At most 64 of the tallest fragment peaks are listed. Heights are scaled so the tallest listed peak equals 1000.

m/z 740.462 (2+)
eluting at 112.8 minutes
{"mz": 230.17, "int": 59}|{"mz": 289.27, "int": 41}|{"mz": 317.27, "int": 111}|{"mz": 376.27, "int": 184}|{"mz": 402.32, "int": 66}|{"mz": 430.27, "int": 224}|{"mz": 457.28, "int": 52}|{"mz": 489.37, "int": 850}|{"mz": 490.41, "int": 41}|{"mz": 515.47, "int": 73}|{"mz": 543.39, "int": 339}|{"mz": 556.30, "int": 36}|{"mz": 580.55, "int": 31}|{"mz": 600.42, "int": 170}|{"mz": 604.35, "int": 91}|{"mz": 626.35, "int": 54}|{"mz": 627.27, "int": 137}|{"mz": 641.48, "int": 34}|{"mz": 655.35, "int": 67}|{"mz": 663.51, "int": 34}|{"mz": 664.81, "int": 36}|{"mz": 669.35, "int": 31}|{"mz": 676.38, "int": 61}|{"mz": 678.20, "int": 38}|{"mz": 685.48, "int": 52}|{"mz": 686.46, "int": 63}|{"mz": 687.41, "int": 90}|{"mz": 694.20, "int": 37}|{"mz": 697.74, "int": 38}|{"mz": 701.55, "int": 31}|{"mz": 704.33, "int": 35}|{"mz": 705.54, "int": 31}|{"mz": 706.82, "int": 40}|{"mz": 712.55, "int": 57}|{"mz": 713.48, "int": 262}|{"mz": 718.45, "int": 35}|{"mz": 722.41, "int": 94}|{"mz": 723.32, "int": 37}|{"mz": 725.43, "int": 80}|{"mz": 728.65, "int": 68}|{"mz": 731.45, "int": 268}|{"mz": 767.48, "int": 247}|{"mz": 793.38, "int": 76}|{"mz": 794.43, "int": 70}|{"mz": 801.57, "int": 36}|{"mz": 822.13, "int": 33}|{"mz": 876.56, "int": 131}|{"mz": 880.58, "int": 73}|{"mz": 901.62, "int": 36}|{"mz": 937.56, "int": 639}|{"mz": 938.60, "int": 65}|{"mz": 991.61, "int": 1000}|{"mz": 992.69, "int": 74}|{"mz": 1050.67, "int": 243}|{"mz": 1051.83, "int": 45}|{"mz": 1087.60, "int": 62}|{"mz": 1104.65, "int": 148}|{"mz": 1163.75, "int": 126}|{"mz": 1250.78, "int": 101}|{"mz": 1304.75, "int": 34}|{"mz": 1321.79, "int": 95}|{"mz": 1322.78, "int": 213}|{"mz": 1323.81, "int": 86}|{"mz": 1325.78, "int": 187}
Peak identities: 289.27 a1; 317.27 b1; 376.27 y1; 402.32 a2; 430.27 b2; 489.37 y2; 490.41 y2 M+1; 515.47 a3; 543.39 b3; 600.42 b4; 604.35 y3; 685.48 a5; 713.48 b5; 731.45 precursor-H2O^2; 767.48 y4; 876.56 b6; 880.58 y5; 937.56 y6; 938.60 y6 M+1; 991.61 b7; 992.69 b7 M+1; 1050.67 y7; 1051.83 y7 M+1; 1104.65 b8; 1163.75 y8
Best match: (+229.16)-SLIGLYDLK(+229.16) (confidence 0.99)
Modified residues: a TMT 6/10/11-plex tag on the N-terminus and a TMT 6/10/11-plex tag on K9; Elemental formula: C64[13C]8H120N12[15N]2O18; Matched intensity: 70%; Cleavages seen: 8 of 8; Protein: D-glucuronyl C5-epimerase (GLCE, O94923); Taxon: Homo sapiens; Specificity: one end was not made by the enzyme; Order not shown by the fragments: none

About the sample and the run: Sample: Homo sapiens. For digestion, trypsin was used. The instrument was Orbitrap Fusion Lumos, and the fragmentation method was CID. MS2 resolution: low (0.5 m/z tolerance).